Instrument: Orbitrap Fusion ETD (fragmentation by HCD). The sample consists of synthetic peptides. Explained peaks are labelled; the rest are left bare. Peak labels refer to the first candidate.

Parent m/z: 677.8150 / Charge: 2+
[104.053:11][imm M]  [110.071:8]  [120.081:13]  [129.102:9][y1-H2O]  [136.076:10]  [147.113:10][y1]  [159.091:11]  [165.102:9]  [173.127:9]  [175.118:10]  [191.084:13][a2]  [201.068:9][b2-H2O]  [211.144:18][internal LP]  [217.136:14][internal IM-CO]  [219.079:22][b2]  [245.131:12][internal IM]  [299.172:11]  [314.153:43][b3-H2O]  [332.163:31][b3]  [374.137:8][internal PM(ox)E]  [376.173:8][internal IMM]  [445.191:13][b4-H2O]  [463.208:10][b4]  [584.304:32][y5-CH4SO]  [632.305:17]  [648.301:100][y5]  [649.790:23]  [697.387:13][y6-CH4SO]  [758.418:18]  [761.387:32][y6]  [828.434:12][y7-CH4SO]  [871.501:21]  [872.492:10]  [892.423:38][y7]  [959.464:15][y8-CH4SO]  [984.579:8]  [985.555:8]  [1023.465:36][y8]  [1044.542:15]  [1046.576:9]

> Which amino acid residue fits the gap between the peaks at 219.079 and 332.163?
The residue mass of leucine or isoleucine (L/I) is 113.084, which matches the gap of 113.084.

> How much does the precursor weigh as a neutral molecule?
1353.615 Da; that is (m/z − 1.00728) times 2.

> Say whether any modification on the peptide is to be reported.
Yes, the peptide is modified: oxidation on M8.

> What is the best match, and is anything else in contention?
MSIMMLPM(ox)EQK (confidence 99%)

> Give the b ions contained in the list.
b2, b3 and b4.

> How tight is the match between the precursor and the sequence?
Calculated m/z: 677.8155; error: -0.8 ppm.

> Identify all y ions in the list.
y1, y5, y6, y7 and y8.